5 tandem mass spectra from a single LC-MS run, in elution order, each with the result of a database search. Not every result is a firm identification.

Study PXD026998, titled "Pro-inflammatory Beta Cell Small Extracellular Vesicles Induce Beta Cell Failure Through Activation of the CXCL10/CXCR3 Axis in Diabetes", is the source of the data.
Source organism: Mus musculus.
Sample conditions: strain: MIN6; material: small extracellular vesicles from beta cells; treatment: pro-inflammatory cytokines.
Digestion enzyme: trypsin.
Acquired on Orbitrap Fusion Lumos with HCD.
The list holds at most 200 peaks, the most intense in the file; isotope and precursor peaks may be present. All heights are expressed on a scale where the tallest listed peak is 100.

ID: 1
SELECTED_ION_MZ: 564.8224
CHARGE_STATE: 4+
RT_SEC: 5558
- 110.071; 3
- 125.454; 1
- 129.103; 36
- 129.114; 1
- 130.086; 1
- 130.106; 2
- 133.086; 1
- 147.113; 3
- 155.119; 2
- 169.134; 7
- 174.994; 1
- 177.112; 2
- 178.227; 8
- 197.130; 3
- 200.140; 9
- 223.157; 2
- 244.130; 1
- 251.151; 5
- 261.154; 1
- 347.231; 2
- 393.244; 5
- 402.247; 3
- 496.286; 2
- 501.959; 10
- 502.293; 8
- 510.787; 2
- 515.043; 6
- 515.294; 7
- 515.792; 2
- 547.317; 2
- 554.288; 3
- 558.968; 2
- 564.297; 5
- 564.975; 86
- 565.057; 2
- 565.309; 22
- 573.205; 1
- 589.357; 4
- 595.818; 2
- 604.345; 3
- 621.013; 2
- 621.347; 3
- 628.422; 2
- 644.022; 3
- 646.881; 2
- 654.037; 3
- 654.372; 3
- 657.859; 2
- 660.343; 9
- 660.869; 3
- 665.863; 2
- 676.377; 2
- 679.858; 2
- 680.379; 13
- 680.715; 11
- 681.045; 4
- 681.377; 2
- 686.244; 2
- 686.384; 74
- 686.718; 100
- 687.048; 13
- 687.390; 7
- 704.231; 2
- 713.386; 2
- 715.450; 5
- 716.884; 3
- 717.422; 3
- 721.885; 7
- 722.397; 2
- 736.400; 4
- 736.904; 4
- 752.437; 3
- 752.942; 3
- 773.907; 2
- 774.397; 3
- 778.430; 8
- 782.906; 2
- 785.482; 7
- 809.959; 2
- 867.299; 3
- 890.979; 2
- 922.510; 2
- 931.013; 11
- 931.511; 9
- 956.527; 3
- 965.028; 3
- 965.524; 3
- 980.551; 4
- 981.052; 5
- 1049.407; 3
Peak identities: nothing assigned
Candidate: unidentified

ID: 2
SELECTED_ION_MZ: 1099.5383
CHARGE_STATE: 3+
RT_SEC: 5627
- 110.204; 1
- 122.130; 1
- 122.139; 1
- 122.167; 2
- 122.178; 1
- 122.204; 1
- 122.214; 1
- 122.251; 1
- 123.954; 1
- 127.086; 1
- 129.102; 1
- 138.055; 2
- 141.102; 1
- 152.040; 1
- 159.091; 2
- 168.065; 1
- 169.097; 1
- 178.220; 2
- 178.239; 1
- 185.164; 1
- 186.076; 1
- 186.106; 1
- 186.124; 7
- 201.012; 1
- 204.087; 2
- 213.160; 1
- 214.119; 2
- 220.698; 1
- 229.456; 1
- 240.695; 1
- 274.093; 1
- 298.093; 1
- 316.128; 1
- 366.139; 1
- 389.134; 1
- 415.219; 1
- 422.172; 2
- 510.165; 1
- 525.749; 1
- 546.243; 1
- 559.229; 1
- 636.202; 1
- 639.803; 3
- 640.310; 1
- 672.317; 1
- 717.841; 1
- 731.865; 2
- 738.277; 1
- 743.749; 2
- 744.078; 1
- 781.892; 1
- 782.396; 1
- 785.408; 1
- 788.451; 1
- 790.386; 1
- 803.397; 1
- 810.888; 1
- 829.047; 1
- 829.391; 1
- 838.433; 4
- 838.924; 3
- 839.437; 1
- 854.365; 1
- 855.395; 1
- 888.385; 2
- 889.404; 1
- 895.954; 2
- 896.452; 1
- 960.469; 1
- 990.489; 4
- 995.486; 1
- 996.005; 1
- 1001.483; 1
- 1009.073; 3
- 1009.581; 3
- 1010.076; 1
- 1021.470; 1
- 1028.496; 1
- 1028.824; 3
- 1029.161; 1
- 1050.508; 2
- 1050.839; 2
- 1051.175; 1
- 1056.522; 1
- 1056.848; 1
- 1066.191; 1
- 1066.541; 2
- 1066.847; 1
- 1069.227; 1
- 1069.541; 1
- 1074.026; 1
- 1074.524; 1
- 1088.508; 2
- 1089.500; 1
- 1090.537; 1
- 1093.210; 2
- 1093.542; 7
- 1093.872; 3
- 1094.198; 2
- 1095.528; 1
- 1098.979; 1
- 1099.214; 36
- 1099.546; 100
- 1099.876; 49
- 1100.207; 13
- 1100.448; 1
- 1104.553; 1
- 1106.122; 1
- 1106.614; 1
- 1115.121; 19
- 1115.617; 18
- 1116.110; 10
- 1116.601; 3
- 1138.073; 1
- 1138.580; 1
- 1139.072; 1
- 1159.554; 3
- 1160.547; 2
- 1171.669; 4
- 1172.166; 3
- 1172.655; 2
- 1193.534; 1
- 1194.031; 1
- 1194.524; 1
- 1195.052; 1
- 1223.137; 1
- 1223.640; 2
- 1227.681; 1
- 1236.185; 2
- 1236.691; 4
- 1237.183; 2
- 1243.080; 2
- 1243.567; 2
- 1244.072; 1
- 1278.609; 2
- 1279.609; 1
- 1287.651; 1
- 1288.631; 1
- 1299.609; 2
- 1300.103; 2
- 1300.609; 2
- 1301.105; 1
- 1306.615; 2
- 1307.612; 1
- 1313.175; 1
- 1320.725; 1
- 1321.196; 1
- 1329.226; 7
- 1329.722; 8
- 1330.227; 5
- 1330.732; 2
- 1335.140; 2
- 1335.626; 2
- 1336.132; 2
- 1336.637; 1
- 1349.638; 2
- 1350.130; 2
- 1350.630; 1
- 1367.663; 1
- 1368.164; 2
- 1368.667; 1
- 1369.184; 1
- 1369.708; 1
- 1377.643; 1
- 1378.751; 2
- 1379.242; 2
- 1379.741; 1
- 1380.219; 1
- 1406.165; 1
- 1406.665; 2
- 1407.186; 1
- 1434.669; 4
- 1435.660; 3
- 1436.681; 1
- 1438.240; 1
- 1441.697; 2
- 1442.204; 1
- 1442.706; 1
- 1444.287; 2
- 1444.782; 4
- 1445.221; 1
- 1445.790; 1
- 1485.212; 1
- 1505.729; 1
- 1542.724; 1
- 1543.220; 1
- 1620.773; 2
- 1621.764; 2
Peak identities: 422.17 = y3 | 559.23 = y4 | 672.32 = y5 | 888.39 = y7 | 1001.48 = y8 | 1088.51 = y9 | 1159.55 = y10 | 1306.62 = y11 | 1377.64 = y12 | 1434.67 = y13 | 717.84 = y13++ | 781.89 = y14++ | 838.43 = y15++ | 895.95 = y16++ | 1074.03 = y19++ | 1138.07 = y20++ | 1223.14 = y22++ | 1287.65 = y23++ | 1367.66 = y24++ | 1028.50 = y27+++ | 1066.19 = y28+++ | 213.16 = b2 | 415.22 = b4 | 1021.47 = b9 | 1505.73 = b13 | 1620.77 = b14 | 810.89 = b14++ | 995.49 = b18++ | 1104.55 = b20++ | 129.10 = y1-H2O | 1095.53 = b20-H2O++ | 185.16 = a2 | 1093.21 = precursor-H2O+++ | 1093.54 = precursor-NH3+++ | 1099.21 = precursor+++ | 510.17 = int DSFC[+57.0215] | 782.40 = y14++ M+1 | 896.45 = y16++ M+1 | 1028.82 = y27+++ M+1 | 1029.16 = y27+++ M+2 | 1074.52 = y19++ M+1 | 1093.87 = precursor-NH3+++ M+1 | 1094.20 = precursor-NH3+++ M+2 | 1099.55 = precursor+++ M+1 | 1099.88 = precursor+++ M+2 | 1100.21 = precursor+++ M+3 | 1138.58 = y20++ M+1 | 1139.07 = y20++ M+2 | 1160.55 = y10 M+1 | 1223.64 = y22++ M+1 | 1307.61 = y11 M+1 | 1368.16 = y24++ M+1 | 1368.67 = y24++ M+2 | 1621.76 = b14 M+1
Candidate: VLDSFC[+57.0215]EGLKQLDDLKGAFASLSELHC[+57.0215]DK picked at isotope +1 (likely); else VLDSFC[+57.0215]EGLKQ[+0.9840]LDDLKGAFASLSELHC[+57.0215]DK (unlikely)
The extra dalton could be deamidation or an isotope peak.

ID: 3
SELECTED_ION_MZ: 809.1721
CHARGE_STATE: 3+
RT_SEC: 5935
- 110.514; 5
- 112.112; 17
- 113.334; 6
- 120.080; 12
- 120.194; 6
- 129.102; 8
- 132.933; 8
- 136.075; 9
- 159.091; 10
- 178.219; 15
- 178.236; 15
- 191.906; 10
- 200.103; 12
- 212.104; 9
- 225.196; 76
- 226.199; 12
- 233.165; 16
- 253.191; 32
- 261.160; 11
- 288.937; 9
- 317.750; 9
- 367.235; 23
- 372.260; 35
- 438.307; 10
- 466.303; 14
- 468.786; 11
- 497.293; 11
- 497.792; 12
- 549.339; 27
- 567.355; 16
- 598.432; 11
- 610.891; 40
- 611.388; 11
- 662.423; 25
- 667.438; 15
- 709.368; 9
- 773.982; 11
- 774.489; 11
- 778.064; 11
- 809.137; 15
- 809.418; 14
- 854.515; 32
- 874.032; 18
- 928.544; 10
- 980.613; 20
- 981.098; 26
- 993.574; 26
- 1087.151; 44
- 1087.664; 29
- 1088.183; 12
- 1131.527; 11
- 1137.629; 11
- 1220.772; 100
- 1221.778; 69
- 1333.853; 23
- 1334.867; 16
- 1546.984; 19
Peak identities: 372.26 = y3 | 598.43 = y5 | 1220.77 = y11 | 610.89 = y11++ | 1333.85 = y12 | 667.44 = y12++ | 1546.98 = y15 | 773.98 = y15++ | 980.61 = y19++ | 1087.15 = y22++ | 253.19 = b2 | 367.24 = b4 | 466.30 = b5 | 567.36 = b6 | 993.57 = b11 | 129.10 = y1-H2O | 549.34 = b6-H2O | 662.42 = b7-H2O | 112.11 = a1 | 225.20 = a2 | 438.31 = a5 | 200.10 = int AQ | 212.10 = int PN | 226.20 = a2 M+1 | 611.39 = y11++ M+1 | 774.49 = y15++ M+1 | 1221.78 = y11 M+1 | 1334.87 = y12 M+1
Candidate: [+26.0157]-LLGGVTIAQGGVLPNIQAVLLPKK (unlikely)

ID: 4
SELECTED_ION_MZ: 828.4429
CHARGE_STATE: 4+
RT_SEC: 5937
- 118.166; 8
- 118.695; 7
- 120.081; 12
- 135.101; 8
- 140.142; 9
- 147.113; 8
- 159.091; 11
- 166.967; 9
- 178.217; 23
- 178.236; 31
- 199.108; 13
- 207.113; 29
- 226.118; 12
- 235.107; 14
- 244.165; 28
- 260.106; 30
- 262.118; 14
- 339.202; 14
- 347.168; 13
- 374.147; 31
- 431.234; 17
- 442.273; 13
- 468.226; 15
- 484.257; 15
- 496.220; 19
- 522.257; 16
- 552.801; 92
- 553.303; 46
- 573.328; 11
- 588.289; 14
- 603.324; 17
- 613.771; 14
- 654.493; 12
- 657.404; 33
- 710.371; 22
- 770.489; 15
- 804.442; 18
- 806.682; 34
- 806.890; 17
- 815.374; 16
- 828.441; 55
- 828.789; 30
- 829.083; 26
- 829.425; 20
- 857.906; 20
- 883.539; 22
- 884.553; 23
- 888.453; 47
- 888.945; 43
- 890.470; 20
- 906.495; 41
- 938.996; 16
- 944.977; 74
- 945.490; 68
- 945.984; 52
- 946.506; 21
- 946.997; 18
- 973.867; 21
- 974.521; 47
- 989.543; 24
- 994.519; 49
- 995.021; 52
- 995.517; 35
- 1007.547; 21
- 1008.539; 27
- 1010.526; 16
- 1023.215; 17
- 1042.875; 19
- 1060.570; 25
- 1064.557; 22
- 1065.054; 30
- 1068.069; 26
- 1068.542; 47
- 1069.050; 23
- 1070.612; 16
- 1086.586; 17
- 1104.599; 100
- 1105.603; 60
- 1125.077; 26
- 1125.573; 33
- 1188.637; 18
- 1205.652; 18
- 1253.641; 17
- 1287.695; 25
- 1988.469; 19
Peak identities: 147.11 = y1 | 244.17 = y2 | 573.33 = y5 | 906.50 = y8 | 1007.55 = y9 | 1104.60 = y10 | 552.80 = y10++ | 1205.65 = y11 | 603.32 = y11++ | 710.37 = y13++ | 1060.57 = y29+++ | 260.11 = b2 | 374.15 = b3 | 946.51 = b17++ | 1086.59 = y10-H2O | 828.44 = precursor++++ | 339.20 = int PQI | 553.30 = y10++ M+1 | 1105.60 = y10 M+1
Candidate: MQNPQILAALQERLDGLVDTPTGYIESLPK (probable)
Theoretical neutral mass: 3309.7279 Da
Error: +4.4 ppm
Bond coverage: 11 of 29
Stretches of unproven order: P4-L17, V18-D19, G23-I25, E26-L28

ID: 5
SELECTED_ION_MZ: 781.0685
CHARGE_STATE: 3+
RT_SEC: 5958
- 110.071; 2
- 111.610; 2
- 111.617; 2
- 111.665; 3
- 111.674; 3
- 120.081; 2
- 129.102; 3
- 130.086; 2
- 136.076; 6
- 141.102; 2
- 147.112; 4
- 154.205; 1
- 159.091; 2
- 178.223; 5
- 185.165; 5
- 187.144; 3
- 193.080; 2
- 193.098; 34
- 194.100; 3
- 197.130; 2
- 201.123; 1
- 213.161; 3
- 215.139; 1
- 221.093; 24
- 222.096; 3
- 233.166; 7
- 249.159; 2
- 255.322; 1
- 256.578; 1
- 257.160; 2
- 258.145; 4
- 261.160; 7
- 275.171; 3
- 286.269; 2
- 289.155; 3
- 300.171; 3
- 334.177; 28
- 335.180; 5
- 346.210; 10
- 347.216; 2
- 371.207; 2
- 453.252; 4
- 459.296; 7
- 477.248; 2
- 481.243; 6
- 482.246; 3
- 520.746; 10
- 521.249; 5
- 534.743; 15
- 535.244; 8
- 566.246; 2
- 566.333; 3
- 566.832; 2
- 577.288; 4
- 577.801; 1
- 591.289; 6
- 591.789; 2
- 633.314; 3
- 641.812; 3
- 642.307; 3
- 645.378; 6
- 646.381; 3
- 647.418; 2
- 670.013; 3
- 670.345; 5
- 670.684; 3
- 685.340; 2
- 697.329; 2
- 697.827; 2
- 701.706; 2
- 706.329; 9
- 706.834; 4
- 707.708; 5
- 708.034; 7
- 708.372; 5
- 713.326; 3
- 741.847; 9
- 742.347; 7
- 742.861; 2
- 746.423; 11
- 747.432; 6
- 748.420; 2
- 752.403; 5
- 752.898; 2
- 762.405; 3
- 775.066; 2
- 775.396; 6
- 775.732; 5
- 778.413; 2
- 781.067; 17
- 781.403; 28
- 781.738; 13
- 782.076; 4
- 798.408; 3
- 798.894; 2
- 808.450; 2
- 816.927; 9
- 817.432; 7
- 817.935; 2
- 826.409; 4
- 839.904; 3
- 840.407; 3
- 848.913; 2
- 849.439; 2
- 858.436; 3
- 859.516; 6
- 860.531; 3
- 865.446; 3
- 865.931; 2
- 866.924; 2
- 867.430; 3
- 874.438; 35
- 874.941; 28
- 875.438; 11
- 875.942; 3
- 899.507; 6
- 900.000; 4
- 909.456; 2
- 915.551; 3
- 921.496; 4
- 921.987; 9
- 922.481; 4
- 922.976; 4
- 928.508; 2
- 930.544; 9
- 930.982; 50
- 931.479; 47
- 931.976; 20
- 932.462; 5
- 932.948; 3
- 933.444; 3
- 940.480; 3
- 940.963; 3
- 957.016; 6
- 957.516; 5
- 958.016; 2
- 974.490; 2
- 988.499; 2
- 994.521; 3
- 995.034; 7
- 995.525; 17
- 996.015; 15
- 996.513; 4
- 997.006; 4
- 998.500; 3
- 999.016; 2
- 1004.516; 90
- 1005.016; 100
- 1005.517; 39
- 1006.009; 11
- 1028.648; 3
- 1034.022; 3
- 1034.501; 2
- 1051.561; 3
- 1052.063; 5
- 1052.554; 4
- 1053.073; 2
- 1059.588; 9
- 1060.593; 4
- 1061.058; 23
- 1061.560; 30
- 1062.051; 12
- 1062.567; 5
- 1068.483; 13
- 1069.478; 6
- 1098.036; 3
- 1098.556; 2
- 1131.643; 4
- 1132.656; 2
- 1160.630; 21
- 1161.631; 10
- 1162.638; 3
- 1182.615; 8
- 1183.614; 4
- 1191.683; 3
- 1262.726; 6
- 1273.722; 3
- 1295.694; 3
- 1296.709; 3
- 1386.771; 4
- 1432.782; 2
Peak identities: nothing assigned
Candidate: no confident match